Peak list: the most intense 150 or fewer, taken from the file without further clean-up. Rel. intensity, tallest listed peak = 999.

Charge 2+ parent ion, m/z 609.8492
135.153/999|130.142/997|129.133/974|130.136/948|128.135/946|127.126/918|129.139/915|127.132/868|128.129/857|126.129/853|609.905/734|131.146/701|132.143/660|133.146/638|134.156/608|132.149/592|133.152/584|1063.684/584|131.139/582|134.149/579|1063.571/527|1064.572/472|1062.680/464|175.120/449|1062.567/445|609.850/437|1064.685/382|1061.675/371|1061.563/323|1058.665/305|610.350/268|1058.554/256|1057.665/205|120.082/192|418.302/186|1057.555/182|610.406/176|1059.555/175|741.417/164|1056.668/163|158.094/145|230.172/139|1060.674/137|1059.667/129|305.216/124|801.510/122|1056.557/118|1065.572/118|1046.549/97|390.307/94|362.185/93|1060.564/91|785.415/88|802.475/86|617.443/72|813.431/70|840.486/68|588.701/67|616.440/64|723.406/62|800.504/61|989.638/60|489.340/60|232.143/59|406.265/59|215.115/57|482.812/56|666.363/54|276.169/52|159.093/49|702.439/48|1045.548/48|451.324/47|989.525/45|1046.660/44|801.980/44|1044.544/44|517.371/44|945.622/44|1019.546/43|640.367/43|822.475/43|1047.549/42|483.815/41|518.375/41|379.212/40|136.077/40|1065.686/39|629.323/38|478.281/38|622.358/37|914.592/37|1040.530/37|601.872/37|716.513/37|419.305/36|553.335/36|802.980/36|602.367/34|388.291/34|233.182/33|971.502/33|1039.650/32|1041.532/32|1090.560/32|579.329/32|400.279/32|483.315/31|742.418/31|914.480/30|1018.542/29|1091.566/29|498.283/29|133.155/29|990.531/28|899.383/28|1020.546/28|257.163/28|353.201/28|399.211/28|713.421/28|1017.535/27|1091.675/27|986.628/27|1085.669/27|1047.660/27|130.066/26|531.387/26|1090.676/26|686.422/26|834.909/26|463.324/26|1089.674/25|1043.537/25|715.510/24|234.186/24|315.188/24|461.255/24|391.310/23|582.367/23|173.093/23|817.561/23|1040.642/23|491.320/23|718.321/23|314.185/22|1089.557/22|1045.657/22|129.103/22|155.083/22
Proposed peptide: [TMTpro]-TFSTVFGR - confident
Modifications: a TMTpro tag on the N-terminus
Theoretical neutral mass: 1217.6729 Da
Intensity explained: 63%
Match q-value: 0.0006
Protein: Lysine-specific demethylase 3B (Kdm3b, Q6ZPY7)
Fragment annotation: 135.153 (tag reporter), 130.142 (tag reporter), 129.133 (tag reporter), 130.136 (tag reporter), 128.135 (tag reporter), 127.126 (tag reporter), 129.139 (tag reporter), 127.132 (tag reporter), 128.129 (tag reporter), 126.129 (tag reporter), 131.146 (tag reporter), 132.143 (tag reporter), 133.146 (tag reporter), 134.156 (tag reporter), 132.149 (tag reporter), 133.152 (tag reporter), 131.139 (tag reporter), 134.149 (tag reporter), 175.120 (y1), 609.850 (p 2+), 610.350 (p 2+ isotope), 120.082 (imm F), 741.417 (b4), 158.094 (y1-NH3), 305.216 (tag ion), 362.185 (y3-NH3), 813.431 (y7), 840.486 (b5), 723.406 (b4-H2O), 232.143 (y2), 406.265 (b1), 215.115 (y2-NH3), 666.363 (y6), 640.367 (b3), 822.475 (b5-H2O), 379.212 (y3), 478.281 (y4), 622.358 (b3-H2O), 553.335 (b2), 579.329 (y5), 742.418 (b4 isotope), 133.155 (tag reporter), 713.421 (a4), 461.255 (y4-NH3)

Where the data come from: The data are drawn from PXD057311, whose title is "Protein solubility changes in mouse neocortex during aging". The sample derives from Mus musculus. The study examines how protein solubility changes in mouse neocortex during aging, profiling the insoluble proteome (insolubilome) as a readout of proteostasis. Neocortex tissue fractions from mice of different ages were labelled with 18-plex TMT, pooled and fractionated, so every run contains all conditions. Conditions of this sample: run type: fraction series; material: neocortex; fraction: basic pH fraction 20. Proteolysis: trypsin. The fragmentation method was HCD, and the measurements were made on Orbitrap Exploris 480.